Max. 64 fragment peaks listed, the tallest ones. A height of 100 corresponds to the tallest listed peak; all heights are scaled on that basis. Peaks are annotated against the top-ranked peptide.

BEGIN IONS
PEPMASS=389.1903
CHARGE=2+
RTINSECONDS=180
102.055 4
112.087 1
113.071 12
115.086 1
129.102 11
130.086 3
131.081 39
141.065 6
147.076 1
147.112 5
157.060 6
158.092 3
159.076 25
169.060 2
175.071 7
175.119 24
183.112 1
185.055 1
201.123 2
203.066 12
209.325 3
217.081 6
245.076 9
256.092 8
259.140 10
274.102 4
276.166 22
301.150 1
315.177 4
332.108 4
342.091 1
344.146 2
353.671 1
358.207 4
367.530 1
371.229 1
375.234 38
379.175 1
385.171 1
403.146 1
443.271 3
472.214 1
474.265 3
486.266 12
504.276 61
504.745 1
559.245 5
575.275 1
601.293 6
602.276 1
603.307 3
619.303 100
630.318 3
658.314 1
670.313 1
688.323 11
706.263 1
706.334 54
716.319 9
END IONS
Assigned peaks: 102.055 (imm E), 112.087 (imm R-NH3), 131.081 (a2), 141.065 (b2-H2O), 158.092 (y1-NH3), 159.076 (b2), 175.071 (int. SD-CO), 175.119 (y1), 183.112 (int. VT-H2O), 185.055 (int. SD-H2O), 201.123 (int. VT), 203.066 (int. SD), 217.081 (int. DE-CO), 245.076 (int. DE), 256.092 (b3-H2O), 259.140 (y2-NH3), 274.102 (b3), 276.166 (y2), 301.150 (y5-H2O^2+), 332.108 (int. SDE), 344.146 (int. DEV), 353.671 (y6^2+), 358.207 (y3-NH3), 375.234 (y3), 403.146 (b4), 486.266 (y4-H2O), 504.276 (y4), 601.293 (y5-H2O), 602.276 (y5-NH3), 619.303 (y5), 688.323 (y6-H2O), 706.334 (y6)
Candidates, best first:
1. ASDEVTR, probability 0.99
PTMs: none
Molecular formula: C30H52N10O14
Mass error: -0.5 ppm
Matched intensity: 85%
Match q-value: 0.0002

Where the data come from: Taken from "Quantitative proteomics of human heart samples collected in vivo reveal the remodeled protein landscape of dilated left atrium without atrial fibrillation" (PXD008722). Sample source (organism): Homo sapiens. Sample details: material: right atrium biopsy; clinical group: mitral valve regurgitation; fraction: 3. Proteins were cut into peptides with trypsin. Peptides were fragmented with HCD and the spectra were recorded on Q Exactive.